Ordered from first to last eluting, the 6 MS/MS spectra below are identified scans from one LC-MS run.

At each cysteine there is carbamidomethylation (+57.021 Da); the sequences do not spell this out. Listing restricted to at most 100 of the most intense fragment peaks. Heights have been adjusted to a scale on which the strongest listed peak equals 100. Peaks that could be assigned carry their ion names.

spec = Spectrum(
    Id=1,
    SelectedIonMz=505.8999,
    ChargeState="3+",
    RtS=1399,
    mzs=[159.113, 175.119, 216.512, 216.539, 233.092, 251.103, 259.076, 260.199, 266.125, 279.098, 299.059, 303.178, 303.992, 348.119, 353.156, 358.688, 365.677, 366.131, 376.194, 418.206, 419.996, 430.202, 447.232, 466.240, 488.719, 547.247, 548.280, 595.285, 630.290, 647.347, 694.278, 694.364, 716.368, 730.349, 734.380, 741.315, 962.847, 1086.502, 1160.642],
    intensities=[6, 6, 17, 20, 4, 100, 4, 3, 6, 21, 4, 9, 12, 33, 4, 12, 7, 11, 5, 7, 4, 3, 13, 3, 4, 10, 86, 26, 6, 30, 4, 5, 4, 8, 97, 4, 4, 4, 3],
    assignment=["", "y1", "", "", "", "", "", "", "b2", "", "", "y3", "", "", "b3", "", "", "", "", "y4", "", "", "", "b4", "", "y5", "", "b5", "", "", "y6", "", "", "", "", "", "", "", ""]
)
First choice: HQSLEVQM[+15.9949]EDGAR
Conf.: 90%
Elemental formula: C60H98N20O24S | Bonds covered: 9 of 12 | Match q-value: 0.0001 | Protein: Long-chain-fatty-acid--CoA ligase 6 (acsl6, A0AC58IBQ5) | Species: Danio rerio | Order taken from the database: H1-Q2, V6-Q7, G11-A12
Probable co-eluting peptide: DYSVTANSR, charge 2, m/z 506.74; its peaks: b2 279.098, b3 366.131, y3 376.194, y4 447.232, y5 548.280, y6 647.347, y7 734.380

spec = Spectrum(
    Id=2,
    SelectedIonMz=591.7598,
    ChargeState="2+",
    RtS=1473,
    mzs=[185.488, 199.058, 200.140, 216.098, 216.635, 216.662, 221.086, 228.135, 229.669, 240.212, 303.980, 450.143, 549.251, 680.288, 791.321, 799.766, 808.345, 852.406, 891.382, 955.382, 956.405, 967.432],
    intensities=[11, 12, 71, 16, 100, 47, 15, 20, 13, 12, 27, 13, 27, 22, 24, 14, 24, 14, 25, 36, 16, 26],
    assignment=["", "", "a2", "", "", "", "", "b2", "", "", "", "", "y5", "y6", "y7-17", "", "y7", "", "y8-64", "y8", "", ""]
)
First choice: NIM[+15.9949]QMSADEK
Conf.: 90%
Elemental formula: C46H79N13O19S2 | Bonds covered: 4 of 9 | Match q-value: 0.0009 | Protein: 5,6-dihydroxyindole-2-carboxylic acid oxidase (tyrp1b, Q6DGE4) | Species: Danio rerio | Order taken from the database: N1-I2, S6-K10

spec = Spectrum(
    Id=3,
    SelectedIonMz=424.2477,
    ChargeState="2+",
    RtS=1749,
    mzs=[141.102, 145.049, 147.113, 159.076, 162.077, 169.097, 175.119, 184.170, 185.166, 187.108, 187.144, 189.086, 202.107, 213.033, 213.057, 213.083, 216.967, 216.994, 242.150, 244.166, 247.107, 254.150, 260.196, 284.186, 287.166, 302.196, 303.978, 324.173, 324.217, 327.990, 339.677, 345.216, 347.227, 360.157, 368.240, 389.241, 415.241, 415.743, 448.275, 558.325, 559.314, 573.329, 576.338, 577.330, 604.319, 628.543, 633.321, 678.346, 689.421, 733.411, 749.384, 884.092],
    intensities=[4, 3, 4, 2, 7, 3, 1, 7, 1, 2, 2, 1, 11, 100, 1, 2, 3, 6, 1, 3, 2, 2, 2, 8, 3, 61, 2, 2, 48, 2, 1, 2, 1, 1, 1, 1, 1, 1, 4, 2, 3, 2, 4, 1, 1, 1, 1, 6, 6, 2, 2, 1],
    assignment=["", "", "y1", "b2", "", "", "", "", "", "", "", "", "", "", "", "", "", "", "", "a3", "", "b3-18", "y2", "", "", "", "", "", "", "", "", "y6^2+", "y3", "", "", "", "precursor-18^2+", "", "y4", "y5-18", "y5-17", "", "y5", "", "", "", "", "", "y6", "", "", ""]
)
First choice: GTLQTSLK
Conf.: 90%
Elemental formula: C36H66N10O13 | Bonds covered: 6 of 7 | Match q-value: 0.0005 | Protein: Prominin-1-A (prom1a, Q9W735) | Species: Danio rerio | Order taken from the database: G1-T2

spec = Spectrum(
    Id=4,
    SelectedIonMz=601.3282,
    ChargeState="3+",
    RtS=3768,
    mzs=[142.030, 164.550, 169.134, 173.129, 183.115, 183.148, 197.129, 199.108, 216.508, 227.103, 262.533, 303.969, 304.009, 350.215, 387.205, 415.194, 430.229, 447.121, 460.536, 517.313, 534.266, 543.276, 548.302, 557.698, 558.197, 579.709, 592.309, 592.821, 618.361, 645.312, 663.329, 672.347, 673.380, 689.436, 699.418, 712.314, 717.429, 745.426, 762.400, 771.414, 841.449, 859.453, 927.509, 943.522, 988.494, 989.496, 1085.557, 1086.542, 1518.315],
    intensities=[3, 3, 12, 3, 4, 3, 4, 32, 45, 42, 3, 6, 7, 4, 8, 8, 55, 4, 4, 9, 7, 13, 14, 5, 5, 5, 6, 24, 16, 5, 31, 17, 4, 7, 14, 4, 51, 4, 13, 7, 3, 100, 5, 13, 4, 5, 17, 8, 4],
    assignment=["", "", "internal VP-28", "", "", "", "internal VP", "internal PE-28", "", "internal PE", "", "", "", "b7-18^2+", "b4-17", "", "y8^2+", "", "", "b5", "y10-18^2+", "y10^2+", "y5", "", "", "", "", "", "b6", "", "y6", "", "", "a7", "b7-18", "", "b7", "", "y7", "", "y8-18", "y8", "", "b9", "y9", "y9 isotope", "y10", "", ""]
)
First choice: KFAGLTVPEPVDTQTAK
Conf.: 99%
Elemental formula: C81H132N20O26 | Bonds covered: 8 of 16 | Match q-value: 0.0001 | Protein: ATP synthase subunit d, mitochondrial (atp5pd, Q6PC77) | Species: Danio rerio | Order taken from the database: K1-L5, T13-K17

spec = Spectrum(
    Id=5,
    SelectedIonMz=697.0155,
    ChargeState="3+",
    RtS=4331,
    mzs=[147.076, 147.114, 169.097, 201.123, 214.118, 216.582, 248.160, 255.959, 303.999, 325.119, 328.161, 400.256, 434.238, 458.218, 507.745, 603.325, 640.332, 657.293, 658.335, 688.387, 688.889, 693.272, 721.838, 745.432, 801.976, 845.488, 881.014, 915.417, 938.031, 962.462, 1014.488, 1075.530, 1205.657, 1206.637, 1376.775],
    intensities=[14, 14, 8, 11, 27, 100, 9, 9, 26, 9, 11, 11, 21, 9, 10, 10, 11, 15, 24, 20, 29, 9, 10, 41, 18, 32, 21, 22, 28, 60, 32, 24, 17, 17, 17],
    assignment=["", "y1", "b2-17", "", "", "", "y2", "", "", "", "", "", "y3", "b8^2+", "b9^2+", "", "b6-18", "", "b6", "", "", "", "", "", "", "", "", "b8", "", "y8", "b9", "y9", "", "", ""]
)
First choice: GKTEEIPCVIGNEEVWTK
Conf.: 90%
Elemental formula: C91H145N23O31S | Bonds covered: 7 of 17 | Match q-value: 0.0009 | Protein: Delta-1-pyrroline-5-carboxylate dehydrogenase, mitochondrial (aldh4a1, Q7SY23) | Species: Danio rerio | Order taken from the database: G1-I6, P7-C8, G11-V15

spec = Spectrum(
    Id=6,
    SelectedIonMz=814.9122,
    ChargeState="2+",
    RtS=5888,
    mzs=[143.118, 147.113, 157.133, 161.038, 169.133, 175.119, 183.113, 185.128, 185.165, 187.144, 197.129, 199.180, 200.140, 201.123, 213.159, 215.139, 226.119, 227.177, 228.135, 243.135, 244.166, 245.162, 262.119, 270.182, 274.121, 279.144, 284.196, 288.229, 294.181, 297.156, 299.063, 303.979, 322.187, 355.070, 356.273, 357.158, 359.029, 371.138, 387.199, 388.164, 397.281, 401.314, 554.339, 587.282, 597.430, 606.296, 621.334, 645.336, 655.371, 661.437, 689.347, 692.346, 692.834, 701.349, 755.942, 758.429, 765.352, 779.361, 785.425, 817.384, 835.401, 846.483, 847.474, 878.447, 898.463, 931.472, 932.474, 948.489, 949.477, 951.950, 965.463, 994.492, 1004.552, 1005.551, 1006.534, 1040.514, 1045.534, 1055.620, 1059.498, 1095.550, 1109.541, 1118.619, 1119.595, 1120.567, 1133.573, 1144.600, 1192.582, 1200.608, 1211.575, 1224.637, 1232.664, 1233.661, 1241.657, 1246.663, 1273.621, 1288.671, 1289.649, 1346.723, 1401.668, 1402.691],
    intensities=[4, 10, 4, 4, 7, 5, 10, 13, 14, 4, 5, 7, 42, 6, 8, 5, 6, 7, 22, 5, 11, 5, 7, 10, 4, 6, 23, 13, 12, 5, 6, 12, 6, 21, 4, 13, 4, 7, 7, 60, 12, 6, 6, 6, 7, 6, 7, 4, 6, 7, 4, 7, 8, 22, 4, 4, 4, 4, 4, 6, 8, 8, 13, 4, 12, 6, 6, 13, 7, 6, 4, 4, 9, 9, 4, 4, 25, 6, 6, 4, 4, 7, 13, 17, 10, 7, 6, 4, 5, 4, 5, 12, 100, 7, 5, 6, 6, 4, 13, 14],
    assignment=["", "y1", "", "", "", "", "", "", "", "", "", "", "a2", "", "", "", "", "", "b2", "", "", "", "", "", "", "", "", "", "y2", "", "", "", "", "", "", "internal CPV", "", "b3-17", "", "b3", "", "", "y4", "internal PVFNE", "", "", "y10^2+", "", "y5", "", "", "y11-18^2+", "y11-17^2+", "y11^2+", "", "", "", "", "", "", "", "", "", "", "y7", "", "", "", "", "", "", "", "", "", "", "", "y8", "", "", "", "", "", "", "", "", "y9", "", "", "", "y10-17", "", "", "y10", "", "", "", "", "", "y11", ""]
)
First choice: NLCPVFNETFIFK
Conf.: 99%
Elemental formula: C77H113N17O20S | Bonds covered: 9 of 12 | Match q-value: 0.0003 | Order taken from the database: N1-L2, N7-E8, F10-I11

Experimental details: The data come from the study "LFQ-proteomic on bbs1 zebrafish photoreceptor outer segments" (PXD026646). Organism: Danio rerio. Outer segments isolated from dissected retinae, sucrose gradient enrichment, iST kit digestion (trypsin), iRT spike-in; nanoLC C18 (M-Class) on Q Exactive HF-X, DDA top20 HCD, label-free quantification. Sample conditions: material: photoreceptor outer segments (retina); genotype: bbs1 knockout; time: adult, 5 months; extract: sucrose gradient enriched outer segments. The enzyme used for digestion was trypsin. Spectra were acquired by HCD fragmentation.